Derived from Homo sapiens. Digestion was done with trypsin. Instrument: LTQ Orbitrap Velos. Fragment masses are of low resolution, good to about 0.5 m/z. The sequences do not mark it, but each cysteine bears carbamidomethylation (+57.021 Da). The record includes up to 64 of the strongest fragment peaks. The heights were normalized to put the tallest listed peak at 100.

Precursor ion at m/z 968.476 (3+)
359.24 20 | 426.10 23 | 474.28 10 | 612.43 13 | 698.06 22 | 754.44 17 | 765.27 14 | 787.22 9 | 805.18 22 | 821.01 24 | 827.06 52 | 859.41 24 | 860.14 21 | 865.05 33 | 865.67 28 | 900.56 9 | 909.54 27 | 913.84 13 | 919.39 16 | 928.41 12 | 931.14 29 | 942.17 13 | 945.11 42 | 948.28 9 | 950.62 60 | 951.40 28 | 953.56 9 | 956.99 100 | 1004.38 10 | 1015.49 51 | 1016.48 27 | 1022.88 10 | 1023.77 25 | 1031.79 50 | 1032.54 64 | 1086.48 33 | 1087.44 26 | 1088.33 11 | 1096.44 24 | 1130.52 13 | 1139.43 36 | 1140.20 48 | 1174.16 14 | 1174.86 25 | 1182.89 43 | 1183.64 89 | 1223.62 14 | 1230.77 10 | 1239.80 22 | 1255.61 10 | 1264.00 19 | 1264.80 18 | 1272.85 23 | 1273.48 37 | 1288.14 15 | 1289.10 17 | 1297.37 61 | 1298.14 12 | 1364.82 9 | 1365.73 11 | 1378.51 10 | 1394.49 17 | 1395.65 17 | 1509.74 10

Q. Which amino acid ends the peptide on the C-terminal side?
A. Arginine [R].

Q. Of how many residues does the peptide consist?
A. The peptide is 24 residues long.

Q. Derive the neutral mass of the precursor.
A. 2902.406 Da, where the mass equals 3 times (m/z − 1.00728).

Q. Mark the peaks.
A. 359.24 -> y(3) +ALR, 474.28 -> y(4) +D, 765.27 -> y(6) +YK, 928.41 -> y(7) +Y, 1015.49 -> y(8) +S, 1086.48 -> y(9) +A, 1223.62 -> y(10) +H, 612.43 -> y(10)++, 1394.49 -> y(12) +GN, 698.06 -> y(12)++, 754.44 -> y(13)++ +I, 805.18 -> y(14)++ +T, 950.62 -> y(16)++ +YQ, 1031.79 -> y(17)++ +Y, 1096.44 -> y(18)++ +K, 1139.43 -> y(19)++ +S, 1182.89 -> y(20)++ +S, 1239.80 -> y(21)++ +L, 827.06 -> y(21)+++, 1297.37 -> y(22)++ +D, 865.05 -> y(22)+++, 426.10 -> b(3) +FYD, 1004.38 -> b(8), 1509.74 -> b(12), 909.54 -> b(15)++ +GNH, 945.11 -> b(16)++ +A, 1273.48 -> b(21)++, 1230.77 -> y(21)-H2O++, 900.56 -> b(15)-H2O++, 1378.51 -> y(23)++ or b(11)-H2O, 1016.48 -> y(8) M+1, 1087.44 -> y(9) M+1, 1395.65 -> y(12) M+1

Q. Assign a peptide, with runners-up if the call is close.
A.
#1 FYDLSSKYYQTIGNHASYYKDALR (secure, 99%)

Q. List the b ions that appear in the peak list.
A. b3, b8, b12, b15, b16 and b21.

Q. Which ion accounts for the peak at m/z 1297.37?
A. The ion y(22)++ accounts for m/z 1297.37: the last 22 residues (DLSSKYYQTIGNHASYYKDALR), charge 2+.

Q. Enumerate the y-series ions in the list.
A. y3, y4, y6, y7, y8, y9, y10, y12, y13, y14, y16, y17, y18, y19, y20, y21 and y22.

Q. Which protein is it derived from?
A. 26S proteasome non-ATPase regulatory subunit 13 (PSMD13, Q9UNM6), residues 155 to 178.